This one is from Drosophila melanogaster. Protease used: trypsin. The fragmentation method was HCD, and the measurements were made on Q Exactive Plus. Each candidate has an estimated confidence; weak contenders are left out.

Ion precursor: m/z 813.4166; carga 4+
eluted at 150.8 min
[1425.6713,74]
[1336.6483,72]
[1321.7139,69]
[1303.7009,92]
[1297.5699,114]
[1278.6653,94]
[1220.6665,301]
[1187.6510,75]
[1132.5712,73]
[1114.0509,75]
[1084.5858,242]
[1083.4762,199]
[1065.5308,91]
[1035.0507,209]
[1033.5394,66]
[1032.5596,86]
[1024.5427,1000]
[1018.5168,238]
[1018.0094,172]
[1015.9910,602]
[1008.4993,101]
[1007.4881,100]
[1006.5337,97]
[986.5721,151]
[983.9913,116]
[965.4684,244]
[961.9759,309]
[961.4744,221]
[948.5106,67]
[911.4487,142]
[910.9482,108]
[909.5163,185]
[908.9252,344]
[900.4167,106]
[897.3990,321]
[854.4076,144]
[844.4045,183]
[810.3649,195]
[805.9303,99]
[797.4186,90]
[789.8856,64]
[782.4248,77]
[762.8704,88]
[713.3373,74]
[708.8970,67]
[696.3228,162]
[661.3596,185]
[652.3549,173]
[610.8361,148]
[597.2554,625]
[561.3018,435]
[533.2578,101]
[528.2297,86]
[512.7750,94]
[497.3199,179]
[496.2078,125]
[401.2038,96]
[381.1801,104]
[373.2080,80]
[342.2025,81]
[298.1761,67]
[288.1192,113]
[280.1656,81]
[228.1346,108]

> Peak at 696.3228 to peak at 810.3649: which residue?
Measured gap 114.0421 versus residue mass 114.0429: a match to asparagine (N).

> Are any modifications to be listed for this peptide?
Yes (oxidation on M27).

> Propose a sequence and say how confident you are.
GAVLRPSLDDPVTIEYVKDVWSNVTDM[Oxidation]SK
Reliability: 0.99

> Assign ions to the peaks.
y3 = 381.1801 | y4 = 496.2078 | y5 = 597.2554 | y6 = 696.3228 | y7 = 810.3649 | y8 = 897.3990 | y9 = 1083.4762 | y11 = 1297.5699 | y12 = 1425.6713 | y12++ = 713.3373 | y13++ = 762.8704 | y14++ = 844.4045 | y15++ = 908.9252 | y16++ = 965.4684 | y17++ = 1015.9910 | y18++ = 1065.5308 | y19++ = 1114.0509 | y26+++ = 1008.4993 | b3 = 228.1346 | b5 = 497.3199 | b9 = 909.5163 | b10 = 1024.5427 | b10++ = 512.7750 | b11++ = 561.3018 | b12 = 1220.6665 | b12++ = 610.8361 | b13 = 1321.7139 | b13++ = 661.3596 | b15++ = 782.4248 | b19++ = 1035.0507 | b20++ = 1084.5858 | y5-CH4SO = 533.2578 | y15-NH3++ = 900.4167 | y17-CH4SO++ = 983.9913 | b10-H2O = 1006.5337 | b13-H2O = 1303.7009 | b13-H2O++ = 652.3549 | b14-H2O++ = 708.8970 | prec-CH4SO++++ = 797.4186 | internal PSL-H2O = 280.1656 | internal PSL = 298.1761 | internal PSLDD = 528.2297